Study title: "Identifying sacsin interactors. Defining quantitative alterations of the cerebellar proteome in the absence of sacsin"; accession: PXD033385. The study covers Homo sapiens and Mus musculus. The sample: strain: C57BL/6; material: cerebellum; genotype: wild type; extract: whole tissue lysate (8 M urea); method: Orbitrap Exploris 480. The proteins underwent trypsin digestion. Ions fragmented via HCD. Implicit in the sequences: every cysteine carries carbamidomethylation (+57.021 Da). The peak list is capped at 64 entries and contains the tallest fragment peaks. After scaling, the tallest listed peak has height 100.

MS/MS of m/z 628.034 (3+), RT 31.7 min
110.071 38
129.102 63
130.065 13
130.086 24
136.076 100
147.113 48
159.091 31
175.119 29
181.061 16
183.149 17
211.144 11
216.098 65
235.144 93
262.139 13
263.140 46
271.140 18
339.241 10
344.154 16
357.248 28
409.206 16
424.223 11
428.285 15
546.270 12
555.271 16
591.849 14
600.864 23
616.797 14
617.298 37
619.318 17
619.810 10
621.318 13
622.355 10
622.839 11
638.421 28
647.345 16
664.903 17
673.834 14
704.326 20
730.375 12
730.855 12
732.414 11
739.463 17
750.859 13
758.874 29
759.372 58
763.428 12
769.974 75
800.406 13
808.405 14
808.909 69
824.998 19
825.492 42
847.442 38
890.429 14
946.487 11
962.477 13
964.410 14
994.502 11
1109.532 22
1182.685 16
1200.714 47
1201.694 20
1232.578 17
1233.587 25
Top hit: SQQPLKPQVHTPIAPIK
Posterior probability: 0.99
Modified residues: none
Molecular formula: C86H144N24O23
Calculated mass: 1881.0836 Da
Intensity explained: 38%
Backbone bonds with an ion: 9 of 16
Protein match: SCY1-like protein 2 (Scyl2, Q8CFE4)
Protein positions: 698-714
Organism: Mus musculus
Peak labels: immonium H at 110.07; y1-H2O at 129.10; y1-NH3 at 130.09; y1 at 147.11; b2 at 216.10; b3 at 344.15; y3 at 357.25; y4 at 428.29; y11-H2O(2+) at 591.85; y11(2+) at 600.86; p-NH3(3+) at 622.36; b11(2+) at 622.84; y6 at 638.42; y12(2+) at 664.90; y7 at 739.46; b14(2+) at 763.43; y14(2+) at 769.97; y15-H2O(2+) at 825.00; y15-NH3(2+) at 825.49; y11-H2O at 1182.69; y11 at 1200.71
Probably co-isolated: HRPDLIDFDK [z=2] - y2 at 262.14; y3 at 409.21; b6 at 732.41; b7 at 847.44; y8 at 962.48; b8 at 994.50; b9 at 1109.53